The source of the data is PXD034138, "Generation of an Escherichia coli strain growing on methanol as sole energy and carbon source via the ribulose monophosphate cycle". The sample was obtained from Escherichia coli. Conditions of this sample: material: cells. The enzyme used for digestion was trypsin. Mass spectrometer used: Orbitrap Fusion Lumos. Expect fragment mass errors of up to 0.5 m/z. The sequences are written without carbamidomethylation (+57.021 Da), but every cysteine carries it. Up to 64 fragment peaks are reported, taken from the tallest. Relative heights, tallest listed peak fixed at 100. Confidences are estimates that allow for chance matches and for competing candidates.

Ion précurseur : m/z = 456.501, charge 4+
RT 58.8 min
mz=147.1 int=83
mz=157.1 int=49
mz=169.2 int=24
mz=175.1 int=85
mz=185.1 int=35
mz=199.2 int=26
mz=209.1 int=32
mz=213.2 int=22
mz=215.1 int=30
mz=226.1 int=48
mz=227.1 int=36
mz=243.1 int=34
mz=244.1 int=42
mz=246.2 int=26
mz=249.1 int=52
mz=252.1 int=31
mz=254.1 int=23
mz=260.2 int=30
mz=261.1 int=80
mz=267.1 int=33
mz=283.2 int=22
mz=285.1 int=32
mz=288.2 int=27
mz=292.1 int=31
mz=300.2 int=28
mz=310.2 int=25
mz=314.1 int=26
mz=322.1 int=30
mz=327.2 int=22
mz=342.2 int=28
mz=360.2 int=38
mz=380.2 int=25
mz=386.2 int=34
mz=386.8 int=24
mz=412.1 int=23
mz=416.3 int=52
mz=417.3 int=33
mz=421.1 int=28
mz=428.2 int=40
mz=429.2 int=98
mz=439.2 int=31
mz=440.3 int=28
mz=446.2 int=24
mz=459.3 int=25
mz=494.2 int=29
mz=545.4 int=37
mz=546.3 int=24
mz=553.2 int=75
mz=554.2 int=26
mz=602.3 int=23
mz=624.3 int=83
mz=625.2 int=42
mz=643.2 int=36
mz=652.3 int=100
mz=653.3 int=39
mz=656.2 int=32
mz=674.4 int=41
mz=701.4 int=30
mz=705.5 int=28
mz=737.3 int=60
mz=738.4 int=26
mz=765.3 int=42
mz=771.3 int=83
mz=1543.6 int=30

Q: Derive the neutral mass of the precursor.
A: 1821.975 Da, found by subtracting 1.00728 from the m/z and multiplying the difference by 4.

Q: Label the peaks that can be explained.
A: y1 +K (147.1), y3 +LR (416.3), y4 +E (545.4), y5 +E (674.4), y6 +P (771.3), y6++ (386.2), b2 +LE (243.1), b3 +H (380.2), b4 +N (494.2), b8+++ (314.1), y2-H2O (285.1), a2 (215.1)

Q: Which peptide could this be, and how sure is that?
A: {"LEHNPGKYIPEELRK": 0.99}